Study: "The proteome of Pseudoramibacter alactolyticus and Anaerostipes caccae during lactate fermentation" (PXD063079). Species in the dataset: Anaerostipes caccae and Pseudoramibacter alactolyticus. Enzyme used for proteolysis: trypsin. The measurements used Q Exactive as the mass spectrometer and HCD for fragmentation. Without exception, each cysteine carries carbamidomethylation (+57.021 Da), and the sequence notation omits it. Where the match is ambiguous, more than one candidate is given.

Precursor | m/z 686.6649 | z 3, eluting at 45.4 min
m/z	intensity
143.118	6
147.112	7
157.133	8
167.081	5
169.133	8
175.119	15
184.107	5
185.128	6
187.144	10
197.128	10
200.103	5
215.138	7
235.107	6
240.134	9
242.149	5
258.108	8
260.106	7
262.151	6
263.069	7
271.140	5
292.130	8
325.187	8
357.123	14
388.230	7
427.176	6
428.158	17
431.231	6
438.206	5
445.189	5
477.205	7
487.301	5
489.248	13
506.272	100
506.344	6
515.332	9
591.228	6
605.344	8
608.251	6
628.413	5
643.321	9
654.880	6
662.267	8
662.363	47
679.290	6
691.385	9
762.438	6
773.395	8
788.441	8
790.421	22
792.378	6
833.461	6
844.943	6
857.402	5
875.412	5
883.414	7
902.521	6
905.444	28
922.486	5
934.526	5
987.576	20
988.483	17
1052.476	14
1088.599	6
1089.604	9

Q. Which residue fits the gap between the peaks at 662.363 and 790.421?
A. The spacing of 128.058 matches glutamine (Q), whose residue mass is 128.059.

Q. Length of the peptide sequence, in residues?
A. 18 amino acid residues.

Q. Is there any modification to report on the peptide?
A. Yes, it bears oxidation on M10.

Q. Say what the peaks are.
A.
y1 +R: 175.12
y2 +S: 262.15
y4 +PF: 506.27
y5 +V: 605.34
y6 +G: 662.36
y7 +Q: 790.42
y8 +D: 905.44
y9 +M(ox): 1052.48
b2 +QM: 260.11
b4 +NA: 445.19
b5 +Y: 608.25
b6 +A: 679.29
b7 +L: 792.38
y4-17: 489.25
y7-17: 773.40
b3-17: 357.12
b4-18: 427.18
b4-17: 428.16
b5-17: 591.23
b6-17: 662.27
b8-18: 875.41
b9-18: 988.48
int(AL-28): 157.13
int(VP-28): 169.13
int(AL): 185.13
int(LT-28): 187.14
int(VP): 197.13
int(LT): 215.14
int(AY): 235.11
int(M(ox)D): 263.07
int(VPFS): 431.23
int(TLM(ox)D): 477.21

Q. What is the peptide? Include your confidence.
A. QMNAYALTLM(ox)DQGVPFSR 0.99

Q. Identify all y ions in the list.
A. y1, y2, y4, y5, y6, y7, y8 and y9.

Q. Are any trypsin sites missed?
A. No missed sites.